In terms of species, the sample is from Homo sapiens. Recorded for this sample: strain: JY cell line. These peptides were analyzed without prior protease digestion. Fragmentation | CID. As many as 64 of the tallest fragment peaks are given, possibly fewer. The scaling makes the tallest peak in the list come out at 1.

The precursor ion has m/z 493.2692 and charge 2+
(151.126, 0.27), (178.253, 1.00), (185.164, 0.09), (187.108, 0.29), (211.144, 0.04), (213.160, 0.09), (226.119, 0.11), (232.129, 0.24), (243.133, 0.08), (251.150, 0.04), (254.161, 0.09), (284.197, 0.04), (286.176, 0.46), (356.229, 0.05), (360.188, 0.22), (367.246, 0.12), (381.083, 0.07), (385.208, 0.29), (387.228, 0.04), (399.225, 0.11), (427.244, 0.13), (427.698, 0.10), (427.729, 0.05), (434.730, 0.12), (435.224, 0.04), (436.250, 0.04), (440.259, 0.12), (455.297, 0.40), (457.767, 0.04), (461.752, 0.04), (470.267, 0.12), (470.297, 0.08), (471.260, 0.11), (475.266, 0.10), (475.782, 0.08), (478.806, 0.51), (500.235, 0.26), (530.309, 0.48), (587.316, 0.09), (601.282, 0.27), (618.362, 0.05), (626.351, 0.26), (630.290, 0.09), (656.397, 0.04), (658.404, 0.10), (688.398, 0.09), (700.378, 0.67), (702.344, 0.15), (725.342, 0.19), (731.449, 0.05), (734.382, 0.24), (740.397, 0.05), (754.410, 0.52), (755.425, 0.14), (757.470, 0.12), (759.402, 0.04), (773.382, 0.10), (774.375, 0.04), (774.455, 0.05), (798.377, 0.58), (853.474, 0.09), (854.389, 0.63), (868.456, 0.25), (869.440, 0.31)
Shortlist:
1. VIADGGIQNV - 0.99
Molecular formula: C42H72N12O15; Calculated monoisotopic mass: 984.5240 Da; Error: -0.2 ppm; Explained intensity: 21%; Bond coverage: 6 of 9; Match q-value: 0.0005; Source protein: Inosine-5'-monophosphate dehydrogenase 2 (IMPDH2, P12268); Position in protein: 361-370; Organism: Homo sapiens; Neutral mass: 984.524 Da; Order not shown by the fragments: V1-I2, G5-I7
Ion assignments: 185.164 = a2, 213.160 = b2, 232.129 = y2, 284.197 = b3, 360.188 = y3, 399.225 = b4, 587.316 = y6, 626.351 = b7, 702.344 = y7, 754.410 = b8, 773.382 = y8, 868.456 = b9, 869.440 = y9-NH3